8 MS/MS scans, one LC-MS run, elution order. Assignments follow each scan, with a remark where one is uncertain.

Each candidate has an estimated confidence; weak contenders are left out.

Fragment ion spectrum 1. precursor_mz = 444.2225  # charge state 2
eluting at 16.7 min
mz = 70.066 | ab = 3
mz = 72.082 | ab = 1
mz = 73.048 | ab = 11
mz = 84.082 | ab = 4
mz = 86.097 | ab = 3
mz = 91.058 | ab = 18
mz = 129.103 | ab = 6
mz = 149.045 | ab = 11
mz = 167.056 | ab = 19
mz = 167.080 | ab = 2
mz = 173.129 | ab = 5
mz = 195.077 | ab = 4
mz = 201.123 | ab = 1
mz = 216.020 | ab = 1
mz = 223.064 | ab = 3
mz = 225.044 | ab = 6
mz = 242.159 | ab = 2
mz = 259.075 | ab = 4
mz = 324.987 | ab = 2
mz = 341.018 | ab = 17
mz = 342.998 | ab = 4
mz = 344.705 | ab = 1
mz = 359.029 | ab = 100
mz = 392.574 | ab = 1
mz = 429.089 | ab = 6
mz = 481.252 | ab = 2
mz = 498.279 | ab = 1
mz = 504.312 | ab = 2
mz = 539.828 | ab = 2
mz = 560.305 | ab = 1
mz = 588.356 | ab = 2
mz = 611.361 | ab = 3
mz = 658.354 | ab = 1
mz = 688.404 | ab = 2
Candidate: EM(ox)LQQSK(+8)
Reliability: 65%
Other possibilities: none of these - 35%
Fragment assignments:
86.097 → imm(L/I)
242.159 → y2
259.075 → b2-H2O
481.252 → y4-NH3
498.279 → y4
611.361 → y5

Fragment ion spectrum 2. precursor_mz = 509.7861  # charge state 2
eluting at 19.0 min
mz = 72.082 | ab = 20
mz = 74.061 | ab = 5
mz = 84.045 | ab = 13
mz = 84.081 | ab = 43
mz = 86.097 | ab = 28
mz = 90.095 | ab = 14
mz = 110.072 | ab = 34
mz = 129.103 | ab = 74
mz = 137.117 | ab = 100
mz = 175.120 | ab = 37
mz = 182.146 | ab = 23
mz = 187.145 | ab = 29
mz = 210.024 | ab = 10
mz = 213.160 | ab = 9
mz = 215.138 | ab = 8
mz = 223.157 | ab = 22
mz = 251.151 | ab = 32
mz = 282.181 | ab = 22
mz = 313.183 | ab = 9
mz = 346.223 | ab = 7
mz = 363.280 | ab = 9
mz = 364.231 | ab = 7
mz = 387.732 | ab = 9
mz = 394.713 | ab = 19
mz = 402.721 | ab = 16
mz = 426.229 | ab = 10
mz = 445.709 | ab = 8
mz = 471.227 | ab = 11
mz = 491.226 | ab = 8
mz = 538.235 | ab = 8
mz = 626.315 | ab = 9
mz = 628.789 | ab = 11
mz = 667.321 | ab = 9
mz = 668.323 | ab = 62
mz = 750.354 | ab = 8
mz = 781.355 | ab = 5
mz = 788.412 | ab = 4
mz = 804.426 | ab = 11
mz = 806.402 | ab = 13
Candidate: TLK(+8)PEEQR(+10)
Reliability: 35%
Other possibilities: none of these - 65%
Fragment assignments:
74.061 → a1
84.045 → imm(E-H2O)
86.097 → imm(L/I)
187.145 → a2
215.138 → b2
313.183 → y2
402.721 → y6 2+
668.323 → y5
804.426 → y6

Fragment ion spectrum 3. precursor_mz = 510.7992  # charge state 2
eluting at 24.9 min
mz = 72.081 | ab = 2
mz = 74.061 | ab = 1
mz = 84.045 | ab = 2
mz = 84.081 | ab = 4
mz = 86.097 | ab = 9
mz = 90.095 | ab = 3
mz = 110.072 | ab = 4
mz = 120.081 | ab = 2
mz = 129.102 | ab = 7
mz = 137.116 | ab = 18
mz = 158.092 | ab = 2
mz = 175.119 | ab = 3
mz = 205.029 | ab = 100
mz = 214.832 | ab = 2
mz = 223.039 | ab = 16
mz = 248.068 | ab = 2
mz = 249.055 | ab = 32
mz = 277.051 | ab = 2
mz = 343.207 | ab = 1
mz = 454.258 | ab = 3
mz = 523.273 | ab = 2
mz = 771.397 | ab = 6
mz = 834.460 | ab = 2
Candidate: LK(+8)DELASTK(+8)
Reliability: 80%
Other possibilities: none of these - 20%
Fragment assignments:
74.061 → imm(T)
84.045 → imm(E-H2O)
86.097 → imm(L/I)
137.116 → y1-H2O
343.207 → y3
454.258 → y8 2+
771.397 → y7

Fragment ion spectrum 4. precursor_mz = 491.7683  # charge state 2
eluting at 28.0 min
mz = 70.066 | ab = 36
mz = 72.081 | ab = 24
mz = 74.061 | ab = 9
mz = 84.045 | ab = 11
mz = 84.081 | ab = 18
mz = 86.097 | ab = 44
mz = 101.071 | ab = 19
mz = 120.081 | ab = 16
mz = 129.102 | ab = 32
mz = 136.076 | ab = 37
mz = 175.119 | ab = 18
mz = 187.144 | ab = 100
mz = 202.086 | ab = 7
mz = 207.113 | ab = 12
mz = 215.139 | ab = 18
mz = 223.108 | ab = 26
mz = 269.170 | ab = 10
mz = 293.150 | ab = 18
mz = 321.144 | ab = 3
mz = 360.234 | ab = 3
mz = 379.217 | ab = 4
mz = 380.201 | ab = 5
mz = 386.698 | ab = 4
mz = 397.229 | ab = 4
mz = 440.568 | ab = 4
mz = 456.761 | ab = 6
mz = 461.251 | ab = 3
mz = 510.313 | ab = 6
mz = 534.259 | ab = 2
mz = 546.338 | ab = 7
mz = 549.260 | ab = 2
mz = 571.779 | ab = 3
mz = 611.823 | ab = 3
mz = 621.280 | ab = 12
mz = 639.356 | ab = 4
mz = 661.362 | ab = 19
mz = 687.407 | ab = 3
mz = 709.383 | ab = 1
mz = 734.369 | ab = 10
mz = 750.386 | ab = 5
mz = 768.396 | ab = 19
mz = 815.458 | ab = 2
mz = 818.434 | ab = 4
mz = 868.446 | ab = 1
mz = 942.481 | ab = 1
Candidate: TIEELQNK(+8)
Reliability: 90%
Other possibilities: n/a
Precursor error: -0.2 ppm
Share of listed intensity explained: 43%
Fragment assignments:
74.061 → a1
84.045 → imm(E-H2O)
86.097 → imm(L/I)
101.071 → imm(Q)
187.144 → a2
215.139 → b2
269.170 → y2
379.217 → y3-H2O
380.201 → y3-NH3
397.229 → y3
510.313 → y4
639.356 → y5
750.386 → y6-H2O
768.396 → y6

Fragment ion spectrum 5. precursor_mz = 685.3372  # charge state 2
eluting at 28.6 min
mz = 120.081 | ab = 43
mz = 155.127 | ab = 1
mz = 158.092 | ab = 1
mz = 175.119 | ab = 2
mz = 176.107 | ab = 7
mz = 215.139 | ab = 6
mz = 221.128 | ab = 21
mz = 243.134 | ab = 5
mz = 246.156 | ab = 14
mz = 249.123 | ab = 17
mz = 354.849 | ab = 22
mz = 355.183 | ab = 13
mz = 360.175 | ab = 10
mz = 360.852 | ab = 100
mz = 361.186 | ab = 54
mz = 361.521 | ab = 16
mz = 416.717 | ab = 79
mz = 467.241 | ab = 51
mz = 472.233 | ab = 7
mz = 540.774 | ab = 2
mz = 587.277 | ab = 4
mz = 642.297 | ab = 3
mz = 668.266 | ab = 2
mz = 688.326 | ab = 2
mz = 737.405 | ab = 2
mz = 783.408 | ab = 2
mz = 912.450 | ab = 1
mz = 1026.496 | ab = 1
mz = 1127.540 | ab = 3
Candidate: IETNENNLESAK(+8)
Reliability: 90%
Other possibilities: n/a
Precursor error: -1.0 ppm
Share of listed intensity explained: 4%
Fragment assignments:
155.127 → y1
215.139 → a2
243.134 → b2
783.408 → y7
912.450 → y8
1026.496 → y9
1127.540 → y10

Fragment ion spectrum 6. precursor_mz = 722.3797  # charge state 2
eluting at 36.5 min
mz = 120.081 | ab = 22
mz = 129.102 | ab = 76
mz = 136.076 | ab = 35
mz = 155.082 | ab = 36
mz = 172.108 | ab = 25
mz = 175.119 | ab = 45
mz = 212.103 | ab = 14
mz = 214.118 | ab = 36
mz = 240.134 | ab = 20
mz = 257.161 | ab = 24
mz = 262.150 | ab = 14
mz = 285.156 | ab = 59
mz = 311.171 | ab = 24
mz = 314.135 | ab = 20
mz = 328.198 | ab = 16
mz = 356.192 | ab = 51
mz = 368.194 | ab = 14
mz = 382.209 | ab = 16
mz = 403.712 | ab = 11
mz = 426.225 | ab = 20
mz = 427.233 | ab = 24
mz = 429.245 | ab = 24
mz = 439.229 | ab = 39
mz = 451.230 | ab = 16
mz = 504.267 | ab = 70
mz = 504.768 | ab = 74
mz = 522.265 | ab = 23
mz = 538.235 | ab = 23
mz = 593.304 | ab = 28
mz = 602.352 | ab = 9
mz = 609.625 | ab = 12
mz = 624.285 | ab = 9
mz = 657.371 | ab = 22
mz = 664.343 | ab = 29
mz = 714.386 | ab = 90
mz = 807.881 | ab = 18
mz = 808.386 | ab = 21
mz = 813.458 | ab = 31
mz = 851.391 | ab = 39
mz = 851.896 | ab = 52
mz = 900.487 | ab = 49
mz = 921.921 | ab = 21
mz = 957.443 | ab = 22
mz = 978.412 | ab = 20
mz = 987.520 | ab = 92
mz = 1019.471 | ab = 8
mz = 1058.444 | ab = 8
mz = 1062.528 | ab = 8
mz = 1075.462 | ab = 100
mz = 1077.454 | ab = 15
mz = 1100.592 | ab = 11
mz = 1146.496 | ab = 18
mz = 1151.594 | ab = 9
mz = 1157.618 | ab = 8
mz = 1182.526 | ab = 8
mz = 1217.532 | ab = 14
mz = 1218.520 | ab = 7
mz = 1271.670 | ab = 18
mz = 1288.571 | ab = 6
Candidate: ATGGGLSSVGGGSSTIK(+8)
Reliability: 99%
Other possibilities: n/a
Precursor error: -0.5 ppm
Share of listed intensity explained: 30%
Fragment assignments:
155.082 → b2-H2O
212.103 → b3-H2O
214.118 → internal VGG
285.156 → internal GGGL
439.229 → b6-H2O
657.371 → y7
714.386 → y8
813.458 → y9
900.487 → y10
987.520 → y11
1100.592 → y12
1157.618 → y13
1271.670 → y15

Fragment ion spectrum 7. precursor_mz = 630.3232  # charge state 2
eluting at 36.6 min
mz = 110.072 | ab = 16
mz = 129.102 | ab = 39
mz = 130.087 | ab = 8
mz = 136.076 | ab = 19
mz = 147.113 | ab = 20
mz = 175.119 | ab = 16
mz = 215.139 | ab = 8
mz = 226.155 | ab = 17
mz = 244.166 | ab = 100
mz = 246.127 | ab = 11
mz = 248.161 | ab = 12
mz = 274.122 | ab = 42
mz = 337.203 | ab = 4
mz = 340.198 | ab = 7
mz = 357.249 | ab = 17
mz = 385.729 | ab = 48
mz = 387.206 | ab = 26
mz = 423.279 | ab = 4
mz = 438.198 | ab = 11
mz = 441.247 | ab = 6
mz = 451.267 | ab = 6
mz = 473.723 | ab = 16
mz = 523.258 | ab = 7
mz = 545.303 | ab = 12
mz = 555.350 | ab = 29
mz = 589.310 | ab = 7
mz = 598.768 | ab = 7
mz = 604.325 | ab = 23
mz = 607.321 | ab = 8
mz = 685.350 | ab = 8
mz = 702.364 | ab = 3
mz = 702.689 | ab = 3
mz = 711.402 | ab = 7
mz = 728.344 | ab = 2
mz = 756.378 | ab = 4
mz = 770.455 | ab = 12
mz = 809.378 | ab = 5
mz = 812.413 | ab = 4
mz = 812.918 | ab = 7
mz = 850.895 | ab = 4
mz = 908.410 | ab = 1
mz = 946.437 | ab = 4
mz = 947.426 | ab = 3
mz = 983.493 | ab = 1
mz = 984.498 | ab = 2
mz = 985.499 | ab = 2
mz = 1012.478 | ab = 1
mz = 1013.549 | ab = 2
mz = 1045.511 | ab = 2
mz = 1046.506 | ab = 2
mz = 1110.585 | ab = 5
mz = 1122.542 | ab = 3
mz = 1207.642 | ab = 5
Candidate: ITVHSS(ph)PPLTK
Reliability: 70%
Other possibilities: ITVHS(ph)SPPLTK - 30%
These differ only in where the modification sits.
Fragment assignments, assuming the first:
110.072 → imm(H)
129.102 → y1-H2O
130.087 → y1-NH3
147.113 → y1
215.139 → b2
248.161 → y2
451.267 → b4
473.723 → y8 2+
523.258 → y9 2+
555.350 → y5
607.321 → b6-H3PO4
711.402 → y7-H3PO4
809.378 → y7
946.437 → y8
1012.478 → b9
1045.511 → y9
1046.506 → y9 13C

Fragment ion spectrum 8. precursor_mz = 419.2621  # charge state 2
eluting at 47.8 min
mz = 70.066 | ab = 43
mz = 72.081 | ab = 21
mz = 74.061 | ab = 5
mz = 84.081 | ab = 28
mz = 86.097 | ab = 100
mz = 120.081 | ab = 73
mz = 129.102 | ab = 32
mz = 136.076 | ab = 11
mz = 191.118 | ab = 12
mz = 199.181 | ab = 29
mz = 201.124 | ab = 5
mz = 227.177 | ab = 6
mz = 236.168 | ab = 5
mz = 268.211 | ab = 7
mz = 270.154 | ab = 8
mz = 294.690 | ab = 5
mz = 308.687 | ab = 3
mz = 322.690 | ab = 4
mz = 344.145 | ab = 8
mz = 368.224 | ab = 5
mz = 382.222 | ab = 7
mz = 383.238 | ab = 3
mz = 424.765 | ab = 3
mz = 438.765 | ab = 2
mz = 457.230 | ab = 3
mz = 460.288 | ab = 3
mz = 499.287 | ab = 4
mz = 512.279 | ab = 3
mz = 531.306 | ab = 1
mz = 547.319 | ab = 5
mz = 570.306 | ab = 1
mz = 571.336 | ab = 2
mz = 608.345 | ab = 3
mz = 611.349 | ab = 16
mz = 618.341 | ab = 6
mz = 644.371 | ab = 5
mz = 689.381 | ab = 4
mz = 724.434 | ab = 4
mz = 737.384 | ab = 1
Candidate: ILEVDLK(+8)
Reliability: 45%
Other possibilities: none of these - 55%
Fragment assignments:
72.081 → imm(V)
86.097 → imm(L/I)
199.181 → a2
227.177 → b2
268.211 → y2
344.145 → internal EVD
383.238 → y3
457.230 → internal LEVD
611.349 → y5
724.434 → y6

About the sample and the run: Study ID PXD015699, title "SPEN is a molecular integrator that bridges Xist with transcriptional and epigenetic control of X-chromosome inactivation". The origin of the sample is Mus musculus. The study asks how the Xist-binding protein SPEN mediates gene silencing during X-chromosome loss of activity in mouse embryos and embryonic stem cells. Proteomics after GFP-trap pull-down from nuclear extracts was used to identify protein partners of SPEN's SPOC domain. Sample details: material: nuclear extract; extract: GFP-trap immunoprecipitate. The protease used was trypsin. Spectra were recorded on Q Exactive HF-X using HCD fragmentation.